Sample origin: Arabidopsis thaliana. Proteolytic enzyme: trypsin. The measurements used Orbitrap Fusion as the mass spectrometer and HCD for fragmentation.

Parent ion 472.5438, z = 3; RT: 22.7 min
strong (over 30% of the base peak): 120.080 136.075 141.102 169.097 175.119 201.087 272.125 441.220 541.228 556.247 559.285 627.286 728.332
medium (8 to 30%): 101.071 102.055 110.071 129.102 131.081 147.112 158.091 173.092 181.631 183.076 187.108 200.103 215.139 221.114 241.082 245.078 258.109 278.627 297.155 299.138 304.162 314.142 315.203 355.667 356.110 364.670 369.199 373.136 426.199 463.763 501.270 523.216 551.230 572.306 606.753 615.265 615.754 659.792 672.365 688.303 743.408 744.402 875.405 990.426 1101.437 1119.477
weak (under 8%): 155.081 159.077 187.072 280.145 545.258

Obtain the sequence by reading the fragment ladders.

A precursor at m/z 472.5438 with charge 3+ means a neutral mass of 1414.610 Da.

Reading from the C-terminal end, the y series starts at water plus a proton (19.018):
y1 175.119: +156.101 = R
y2 304.162: +129.043 = E
y3 441.220: +137.058 = H
y4 556.247: +115.027 = D
y5 627.286: +71.039 = A
y6 728.332: +101.046 = T
y7 875.405: +147.073 = F
y8 990.426: +115.021 = D
y9 1119.477: +129.051 = E
The whole peptide (MH+) lies 296.14 above the last y ion, matching a gap that this step does not resolve

Series: b; read from: N-terminus; start: a proton (1.007):
b2 169.097: +168.090 = a gap (could be A + P, in either order)
b3 297.155: +128.058 = Q
b4 426.199: +129.044 = E
b5 541.228: +115.029 = D

These singly charged ions give only part of the sequence: [168.090 Da]QEDFTADHER.

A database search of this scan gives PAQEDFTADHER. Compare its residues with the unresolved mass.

Gap 168.090 -> PA (168.090)
Peptide mass: 1414.611 Da (calculated).

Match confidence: 0.99
Annotation:
101.071,imm. Q
102.055,imm. E
110.071,imm. H
120.080,imm. F
141.102,a2
155.081,int TA-18
158.091,y1-17
159.077,int AD-28
169.097,b2
173.092,int TA
175.119,y1
187.072,int AD
200.103,int AQ
221.114,y3(2+)
245.078,int ED
258.109,int QE
278.627,y4(2+)
297.155,b3
304.162,y2
314.142,y5(2+)
355.667,y6-18(2+)
364.670,y6(2+)
373.136,int QED
426.199,b4
441.220,y3
523.216,b5-18
541.228,b5
551.230,y9-18(2+)
556.247,y4
615.265,y10-18(2+)
615.754,y10-17(2+)
627.286,y5
659.792,y11(2+)
728.332,y6
875.405,y7
990.426,y8
1119.477,y9